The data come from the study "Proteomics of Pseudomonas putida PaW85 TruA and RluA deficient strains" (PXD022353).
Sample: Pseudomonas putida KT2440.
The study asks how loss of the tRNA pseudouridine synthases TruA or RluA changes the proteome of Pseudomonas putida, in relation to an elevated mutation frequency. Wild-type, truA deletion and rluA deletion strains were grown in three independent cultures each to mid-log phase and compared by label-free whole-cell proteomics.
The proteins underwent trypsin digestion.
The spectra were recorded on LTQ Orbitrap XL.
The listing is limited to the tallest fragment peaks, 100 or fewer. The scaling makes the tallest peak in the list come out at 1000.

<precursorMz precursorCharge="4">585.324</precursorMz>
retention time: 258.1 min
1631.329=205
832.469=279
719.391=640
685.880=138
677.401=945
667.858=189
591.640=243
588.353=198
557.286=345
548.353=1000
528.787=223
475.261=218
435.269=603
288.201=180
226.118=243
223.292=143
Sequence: (pyro)-QLLHLMIHSLYSNKEIFLR
Posterior probability: 0.99
Mods: cyclisation to pyroglutamate on the N-terminus
Intensity explained: 74%
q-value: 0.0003
Source protein: Chaperone protein HtpG (htpG, Q88FB9)
Location: 18-36
Taxon: Pseudomonas putida
Assigned peaks: 288.20 y2, 435.27 y3, 548.35 y4, 677.40 y5, 475.26 b4, 588.35 b5, 719.39 b6, 832.47 b7, 528.79 b9++